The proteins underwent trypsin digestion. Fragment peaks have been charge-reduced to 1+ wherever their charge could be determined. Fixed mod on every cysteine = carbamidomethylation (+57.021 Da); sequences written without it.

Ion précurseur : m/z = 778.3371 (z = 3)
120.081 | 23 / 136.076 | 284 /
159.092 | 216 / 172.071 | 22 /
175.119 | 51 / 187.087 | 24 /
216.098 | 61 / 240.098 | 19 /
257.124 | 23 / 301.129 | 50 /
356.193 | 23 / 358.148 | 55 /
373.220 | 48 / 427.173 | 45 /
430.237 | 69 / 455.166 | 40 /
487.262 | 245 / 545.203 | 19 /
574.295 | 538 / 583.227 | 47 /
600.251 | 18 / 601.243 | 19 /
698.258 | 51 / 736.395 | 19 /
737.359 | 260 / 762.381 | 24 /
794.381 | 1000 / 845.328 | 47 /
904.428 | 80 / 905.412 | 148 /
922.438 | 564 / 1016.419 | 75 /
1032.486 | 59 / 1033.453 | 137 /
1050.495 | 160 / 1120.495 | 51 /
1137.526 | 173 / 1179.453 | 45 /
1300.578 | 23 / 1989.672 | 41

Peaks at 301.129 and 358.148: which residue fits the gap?
The gap equals 57.019 and corresponds to glycine (G), which has a residue mass of 57.021.

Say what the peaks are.
120.081 = F immonium, 136.076 = Y immonium, 159.092 = W immonium, 172.071 = int(GN), 175.119 = y1, 216.098 = int(SQ), 257.124 = int(QQ), 301.129 = b3, 356.193 = y3-17, 358.148 = b4, 373.220 = y3, 430.237 = y4, 455.166 = b5-17, 487.262 = y5, 574.295 = y6, 583.227 = b6-17, 600.251 = b6, 698.258 = b7-17, 737.359 = y7, 794.381 = y8, 845.328 = b8-17, 904.428 = y9-18, 905.412 = y9-17, 922.438 = y9, 1032.486 = y10-18, 1050.495 = y10, 1120.495 = y11-17, 1137.526 = y11, 1179.453 = b11-17, 1300.578 = y12

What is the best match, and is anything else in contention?
GGWGNQDFGNYSQQGYSGGPTR (prob. 0.99)

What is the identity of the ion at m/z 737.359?
m/z 737.359 is y7: the last 7 residues (YSGGPTR), charge 1+.

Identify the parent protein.
Heterogeneous nuclear ribonucleoprotein A1-like (LOC113505895, A0A7E5WW95, Trichoplusia ni), residues 256 to 277.

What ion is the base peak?
m/z: 794.381 | Ion: y8 | Description: the last 8 residues (GYSGGPTR), charge 1+

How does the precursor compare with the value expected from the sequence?
Calc. m/z 778.3371, error +0.1 ppm.